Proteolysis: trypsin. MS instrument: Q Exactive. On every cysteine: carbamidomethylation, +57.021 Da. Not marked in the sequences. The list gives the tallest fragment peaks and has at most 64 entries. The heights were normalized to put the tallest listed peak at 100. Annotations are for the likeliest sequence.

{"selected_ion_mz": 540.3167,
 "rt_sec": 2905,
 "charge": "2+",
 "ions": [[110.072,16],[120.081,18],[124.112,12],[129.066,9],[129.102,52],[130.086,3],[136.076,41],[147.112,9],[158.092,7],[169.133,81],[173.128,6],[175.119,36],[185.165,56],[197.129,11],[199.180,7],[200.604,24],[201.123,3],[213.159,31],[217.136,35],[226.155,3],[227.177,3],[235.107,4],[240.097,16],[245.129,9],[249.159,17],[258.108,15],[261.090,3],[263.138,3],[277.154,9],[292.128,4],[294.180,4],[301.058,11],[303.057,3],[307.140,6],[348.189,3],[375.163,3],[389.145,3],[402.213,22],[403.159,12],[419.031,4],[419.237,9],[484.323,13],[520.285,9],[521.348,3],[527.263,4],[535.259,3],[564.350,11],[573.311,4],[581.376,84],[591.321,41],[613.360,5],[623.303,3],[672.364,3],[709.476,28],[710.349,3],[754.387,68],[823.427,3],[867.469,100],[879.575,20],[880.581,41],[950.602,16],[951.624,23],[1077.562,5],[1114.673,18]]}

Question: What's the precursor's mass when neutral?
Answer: 1078.619 Da. Working: subtract the proton mass 1.00728 from the m/z, then multiply by 2.

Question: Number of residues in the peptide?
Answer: Its length is 9 residues.

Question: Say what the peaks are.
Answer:
ion	m/z
y7+	867.469
y6+	754.387
a2+	185.165
y5+	591.321
immonium Y	136.076
y1+	175.119
b2+	213.159
y3-NH3+	402.213
immonium F	120.081
y4+	520.285
y3+	419.237
y1-NH3+	158.092
y5-H2O+	573.311
internal-LYA	348.189

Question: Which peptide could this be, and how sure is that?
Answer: VILYATPFR
Certainty: 0.99

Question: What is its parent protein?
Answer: Glucosidase II subunit alpha (551205, A0A7M7IXJ7), residues 145 to 153.

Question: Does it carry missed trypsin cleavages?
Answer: None were missed.

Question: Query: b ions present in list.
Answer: b2.

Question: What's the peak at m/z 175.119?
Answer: The identity of the m/z 175.119 peak is y1+: the last residue (R), charge 1+.